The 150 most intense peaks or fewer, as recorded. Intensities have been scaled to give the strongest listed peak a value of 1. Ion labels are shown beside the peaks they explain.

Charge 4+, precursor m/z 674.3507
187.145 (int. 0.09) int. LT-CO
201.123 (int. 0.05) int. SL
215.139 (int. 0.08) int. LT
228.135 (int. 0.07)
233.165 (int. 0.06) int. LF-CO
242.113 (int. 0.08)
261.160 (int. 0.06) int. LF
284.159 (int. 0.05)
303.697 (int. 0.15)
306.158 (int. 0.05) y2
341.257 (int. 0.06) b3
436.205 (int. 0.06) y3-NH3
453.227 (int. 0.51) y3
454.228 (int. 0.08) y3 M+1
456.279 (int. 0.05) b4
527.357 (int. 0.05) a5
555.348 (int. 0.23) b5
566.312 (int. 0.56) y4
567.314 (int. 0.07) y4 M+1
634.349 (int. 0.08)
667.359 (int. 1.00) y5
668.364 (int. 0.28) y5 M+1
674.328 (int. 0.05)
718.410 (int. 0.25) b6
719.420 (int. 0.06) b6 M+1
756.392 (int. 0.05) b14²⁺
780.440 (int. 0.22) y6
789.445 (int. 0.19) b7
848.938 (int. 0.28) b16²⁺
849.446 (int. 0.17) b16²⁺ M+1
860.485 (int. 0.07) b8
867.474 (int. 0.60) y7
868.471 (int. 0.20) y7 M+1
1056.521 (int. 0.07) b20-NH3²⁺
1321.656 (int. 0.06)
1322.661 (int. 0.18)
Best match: KVIDVYAAATQHVDQGMSLTLFMR, probability 99%
Elemental formula: C119H192N32O35S2
Monoisotopic mass: 2693.3669 Da
Precursor mass error: +2.5 ppm
Bonds covered: 14 of 23
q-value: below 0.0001
Species: Streptococcus mutans
Neutral mass: 2693.374 Da

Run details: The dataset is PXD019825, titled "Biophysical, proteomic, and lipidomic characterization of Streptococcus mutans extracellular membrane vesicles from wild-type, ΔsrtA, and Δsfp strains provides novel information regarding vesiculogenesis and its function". Sample from Streptococcus mutans serotype C. Recorded for this sample: material: cytoplasmic membrane; medium: Terleckyj defined medium; genotype: srtA deletion. Digestion: trypsin. Recorded on Q Exactive HF.